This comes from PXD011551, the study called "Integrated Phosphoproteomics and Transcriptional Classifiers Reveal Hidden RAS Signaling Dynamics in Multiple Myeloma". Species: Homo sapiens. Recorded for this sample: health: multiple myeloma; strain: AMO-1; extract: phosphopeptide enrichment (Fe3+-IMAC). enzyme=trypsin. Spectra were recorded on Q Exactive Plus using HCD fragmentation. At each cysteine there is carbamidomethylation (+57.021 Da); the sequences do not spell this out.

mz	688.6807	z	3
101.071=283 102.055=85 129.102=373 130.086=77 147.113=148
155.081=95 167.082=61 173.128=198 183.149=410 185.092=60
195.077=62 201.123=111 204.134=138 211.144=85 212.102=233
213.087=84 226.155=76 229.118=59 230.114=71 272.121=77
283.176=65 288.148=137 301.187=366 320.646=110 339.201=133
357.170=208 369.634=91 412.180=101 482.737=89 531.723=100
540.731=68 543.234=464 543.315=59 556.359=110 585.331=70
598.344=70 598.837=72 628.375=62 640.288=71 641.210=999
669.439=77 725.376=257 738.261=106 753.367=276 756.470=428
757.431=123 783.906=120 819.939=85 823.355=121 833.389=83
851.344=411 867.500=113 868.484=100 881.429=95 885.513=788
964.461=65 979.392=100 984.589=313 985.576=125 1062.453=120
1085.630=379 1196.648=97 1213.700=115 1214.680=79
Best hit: RMS[Phospho]GEPIQTVESIRVPGK, probability 0.99
PTMs: phosphorylation on S3; Elemental formula: C84H147N26O30PS; Bonds covered: 13 of 17; Source protein: Regulation of nuclear pre-mRNA domain-containing protein 2 (RPRD2, Q5VT52); Position in protein: 1097-1114; Organism: Homo sapiens; Neutral mass: 2063.020 Da; Order not shown by the fragments: R1-M2, S3-E5, R14-V15
Assigned peaks: 101.071 (Imm-Q), 102.055 (Imm-E), 129.102 (y1-H2O), 130.086 (y1-NH3), 147.113 (y1), 155.081 (int. PG), 173.128 (int. TV-CO), 183.149 (int. PI-CO), 201.123 (int. TV), 204.134 (y2), 211.144 (int. PI), 212.102 (int. QT-H2O), 229.118 (int. VE), 230.114 (int. QT), 272.121 (b5-H3PO4(2+)), 283.176 (y3-H2O), 288.148 (b2), 301.187 (y3), 320.646 (b6-H3PO4(2+)), 339.201 (int. PIQ), 357.170 (b3-H3PO4), 369.634 (b6(2+)), 531.723 (b9-H2O(2+)), 540.731 (b9(2+)), 543.234 (b5-H3PO4), 543.315 (y10(2+)), 556.359 (y5), 598.344 (y11-H2O(2+)), 598.837 (y11-NH3(2+)), 640.288 (b6-H3PO4), 641.210 (b5), 669.439 (y6), 738.261 (b6), 753.367 (b7-H3PO4), 756.470 (y7), 783.906 (b14-H3PO4(2+)), 823.355 (a7), 851.344 (b7), 867.500 (y8-H2O), 868.484 (y8-NH3), 881.429 (b8-H3PO4), 885.513 (y8), 984.589 (y9), 1062.453 (b9-H2O), 1085.630 (y10)